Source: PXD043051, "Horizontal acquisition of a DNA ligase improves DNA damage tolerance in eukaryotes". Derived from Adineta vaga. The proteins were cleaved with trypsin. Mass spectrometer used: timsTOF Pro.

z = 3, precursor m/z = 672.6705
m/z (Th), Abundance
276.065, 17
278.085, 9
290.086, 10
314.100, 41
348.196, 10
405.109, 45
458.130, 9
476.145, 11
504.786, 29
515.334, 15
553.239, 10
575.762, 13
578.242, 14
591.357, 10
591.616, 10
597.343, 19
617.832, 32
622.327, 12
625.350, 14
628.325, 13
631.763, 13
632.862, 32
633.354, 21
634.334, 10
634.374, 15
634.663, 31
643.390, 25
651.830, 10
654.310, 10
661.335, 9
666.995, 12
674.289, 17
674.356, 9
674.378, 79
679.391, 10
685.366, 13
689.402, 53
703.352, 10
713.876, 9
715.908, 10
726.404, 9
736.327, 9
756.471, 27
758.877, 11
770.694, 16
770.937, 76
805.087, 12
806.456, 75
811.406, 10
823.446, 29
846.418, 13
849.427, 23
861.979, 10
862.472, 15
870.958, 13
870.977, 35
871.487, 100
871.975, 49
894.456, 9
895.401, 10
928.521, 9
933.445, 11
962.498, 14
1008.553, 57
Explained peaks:
| m/z | ion |
|---|---|
| 276.07 | b2 |
| 348.20 | int. AYI |
| 405.11 | b3 |
| 458.13 | b4-H2O |
| 476.15 | b4 |
| 504.79 | y8 2+ |
| 515.33 | y4 |
| 597.34 | y9 2+ |
| 632.86 | y10 2+ |
| 634.33 | y15 3+ |
| 643.39 | y5 |
| 667.00 | p-NH3 3+ |
| 689.40 | y11 2+ |
| 756.47 | y6 |
| 770.94 | y12 2+ |
| 806.46 | y13 2+ |
| 861.98 | y14-H2O 2+ |
| 862.47 | y14-NH3 2+ |
| 870.98 | y14 2+ |
| 1008.55 | y8 |
Top candidate: DC[+57.0215]EAYIAK[+57.0215]HDIQNLLR
Chance of being right: 90%
Theoretical neutral mass: 2014.9895 Da
Share of listed intensity explained: 42%
Backbone bonds with an ion: 11 of 15
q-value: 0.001
Observed mass: 2014.990 Da
Stretches of unproven order: H9-D10, N13-R16